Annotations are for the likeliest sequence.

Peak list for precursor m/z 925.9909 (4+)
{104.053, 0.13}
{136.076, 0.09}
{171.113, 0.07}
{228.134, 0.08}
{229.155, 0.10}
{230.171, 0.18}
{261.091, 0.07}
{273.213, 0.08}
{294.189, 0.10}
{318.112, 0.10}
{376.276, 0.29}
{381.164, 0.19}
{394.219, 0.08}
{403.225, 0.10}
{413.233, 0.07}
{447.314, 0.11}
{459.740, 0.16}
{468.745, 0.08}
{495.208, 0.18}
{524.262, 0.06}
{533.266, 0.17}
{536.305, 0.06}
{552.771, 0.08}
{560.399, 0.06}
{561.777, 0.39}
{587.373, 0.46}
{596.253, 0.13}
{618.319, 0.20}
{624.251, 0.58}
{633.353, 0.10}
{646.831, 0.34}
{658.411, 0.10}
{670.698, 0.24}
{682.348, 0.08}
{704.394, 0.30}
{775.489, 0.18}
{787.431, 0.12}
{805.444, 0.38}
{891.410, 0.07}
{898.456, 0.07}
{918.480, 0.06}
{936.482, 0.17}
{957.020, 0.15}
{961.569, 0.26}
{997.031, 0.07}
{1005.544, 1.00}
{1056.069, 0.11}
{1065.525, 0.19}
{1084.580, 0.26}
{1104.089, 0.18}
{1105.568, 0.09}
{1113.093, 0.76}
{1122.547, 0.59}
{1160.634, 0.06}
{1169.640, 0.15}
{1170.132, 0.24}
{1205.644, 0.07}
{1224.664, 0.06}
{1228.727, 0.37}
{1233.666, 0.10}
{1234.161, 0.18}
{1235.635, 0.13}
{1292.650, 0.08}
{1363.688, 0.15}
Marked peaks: 376.276 (y1 +K[+229.1629]), 587.373 (y3 +PN), 294.189 (y3++), 658.411 (y4 +A), 957.020 (y16++), 670.698 (y17+++ +P), 1056.069 (y18++ +T), 1084.580 (y19++ +G), 1113.093 (y20++ +G), 1169.640 (y21++ +I), 1233.666 (y23++ +GA), 633.353 (b4), 704.394 (b5 +A), 805.444 (b6 +T), 936.482 (b7 +M), 1065.525 (b8 +E), 1122.547 (b9 +G), 1235.635 (b10 +I), 1292.650 (b11 +G), 1363.688 (b12 +A), 997.031 (y17-NH3++), 1104.089 (y20-H2O++), 1160.634 (y21-H2O++), 1224.664 (y23-H2O++), 787.431 (b6-H2O), 918.480 (b7-H2O), 171.113 (int GI), 228.134 (int GIG), 261.091 (int ME), 318.112 (int MEG), 104.053 (imm(M)), 230.171 (tag ion), 1170.132 (y21++ isotope), 1234.161 (y23++ isotope)
Peptide: [+229.1629]-FGQAATMEGIGAIGGTPPAFNRPAPGAEFAPNK[+229.1629]
Est. probability: 98%
Theoretical neutral mass: 3699.9237 Da | Mass error: +2.9 ppm | Matched intensity: 54% | Bonds covered: 17 of 32 | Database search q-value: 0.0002

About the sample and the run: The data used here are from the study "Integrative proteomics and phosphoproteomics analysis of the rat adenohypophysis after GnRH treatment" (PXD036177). The sample material stems from Rattus norvegicus. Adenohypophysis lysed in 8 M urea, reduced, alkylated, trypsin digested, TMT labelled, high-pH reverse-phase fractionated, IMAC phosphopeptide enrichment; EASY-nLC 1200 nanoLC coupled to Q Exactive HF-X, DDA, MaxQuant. Recorded for this sample: material: adenohypophysis; multiplexed conditions: negative control and GnRH (gonadorelin) treated. For digestion, trypsin was used. Fragment ions were generated by HCD.